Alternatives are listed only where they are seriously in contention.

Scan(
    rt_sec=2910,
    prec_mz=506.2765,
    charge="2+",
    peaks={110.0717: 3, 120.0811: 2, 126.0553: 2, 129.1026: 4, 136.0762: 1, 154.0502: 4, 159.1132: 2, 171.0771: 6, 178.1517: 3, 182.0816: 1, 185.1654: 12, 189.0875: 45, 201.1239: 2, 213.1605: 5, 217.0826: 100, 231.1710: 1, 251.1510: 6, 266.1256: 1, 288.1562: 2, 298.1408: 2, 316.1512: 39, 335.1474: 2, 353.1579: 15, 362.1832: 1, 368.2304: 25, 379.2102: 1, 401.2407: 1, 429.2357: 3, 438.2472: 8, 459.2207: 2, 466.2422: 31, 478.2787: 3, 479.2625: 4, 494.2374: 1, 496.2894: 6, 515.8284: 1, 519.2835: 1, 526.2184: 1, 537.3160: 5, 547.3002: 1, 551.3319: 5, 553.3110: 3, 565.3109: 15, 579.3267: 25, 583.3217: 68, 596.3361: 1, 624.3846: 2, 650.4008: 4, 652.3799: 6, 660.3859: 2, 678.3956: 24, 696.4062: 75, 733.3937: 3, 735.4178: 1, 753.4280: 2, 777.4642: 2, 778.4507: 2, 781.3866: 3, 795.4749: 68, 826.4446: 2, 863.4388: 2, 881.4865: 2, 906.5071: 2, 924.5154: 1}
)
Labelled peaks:
ion	m/z
y2	231.17
y3	368.23
y4	496.29
y5	583.32
y6	696.41
y7	795.47
y8	924.52
b2	217.08
b3	316.15
b4	429.24
b7	781.39
y2-18	213.16
y4-18	478.28
y4-17	479.26
y5-18	565.31
y6-18	678.40
y7-18	777.46
y7-17	778.45
y8-18	906.51
b3-18	298.14
a2	189.09
a3	288.16
a4	401.24
internal IS	201.12
internal HL	251.15
internal QH	266.13
internal SQH-18	335.15
internal SQH	353.16
internal QHL	379.21
internal ISQH	466.24
imm(H)	110.07
Peptide: SEVISQHLV, probability 0.99
Formula: C44H74N12O15; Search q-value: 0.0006; Source protein: Nucleoprotein TPR (TPR, P12270); Protein positions: 530-538; Neutral mass: 1010.538 Da; Residues the ladder does not order: L8-V9

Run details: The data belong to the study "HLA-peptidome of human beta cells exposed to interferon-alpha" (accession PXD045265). The sample was obtained from Homo sapiens. Experimental condition: strain: ECN90 beta-cell line; material: pancreatic beta cells; treatment: interferon-alpha; fraction: odd HPLC fractions pool. The spectra come from peptides that were not subjected to protease digestion. Recorded on Q Exactive HF.